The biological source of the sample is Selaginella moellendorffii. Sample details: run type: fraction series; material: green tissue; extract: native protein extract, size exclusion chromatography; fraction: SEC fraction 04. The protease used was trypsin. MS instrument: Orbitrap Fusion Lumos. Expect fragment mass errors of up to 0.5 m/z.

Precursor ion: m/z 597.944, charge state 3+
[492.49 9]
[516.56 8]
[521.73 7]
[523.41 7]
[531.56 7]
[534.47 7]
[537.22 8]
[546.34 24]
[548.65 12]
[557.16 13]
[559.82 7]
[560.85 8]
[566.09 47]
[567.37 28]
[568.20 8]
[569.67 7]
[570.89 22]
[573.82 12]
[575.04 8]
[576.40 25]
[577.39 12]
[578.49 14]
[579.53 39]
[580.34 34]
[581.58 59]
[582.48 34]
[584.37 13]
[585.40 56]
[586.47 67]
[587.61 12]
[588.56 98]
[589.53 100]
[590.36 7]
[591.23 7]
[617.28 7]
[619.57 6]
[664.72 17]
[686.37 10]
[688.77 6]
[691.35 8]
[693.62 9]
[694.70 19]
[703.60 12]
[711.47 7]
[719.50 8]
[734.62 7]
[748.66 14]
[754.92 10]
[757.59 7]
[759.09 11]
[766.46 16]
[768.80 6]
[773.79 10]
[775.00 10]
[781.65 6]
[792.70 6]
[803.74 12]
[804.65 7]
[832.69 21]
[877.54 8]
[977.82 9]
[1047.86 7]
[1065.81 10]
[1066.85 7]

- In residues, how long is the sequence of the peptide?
  The peptide has 15 residues.

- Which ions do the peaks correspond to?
  y9(2+) (559.82), b10-18(2+) (578.49), y10(2+) (588.56), b5 (617.28), b12(2+) (694.70), b13(2+) (759.09), y13(2+) (775.00), y14(2+) (832.69), y7 (877.54)

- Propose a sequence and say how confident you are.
  KDDEEGKIEEVDEEK - 0.95

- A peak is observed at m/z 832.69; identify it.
  Ion y14(2+) is the peak at m/z 832.69: the last 14 residues (DDEEGKIEEVDEEK), charge 2+.

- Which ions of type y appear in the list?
  y7, y9, y10, y13 and y14.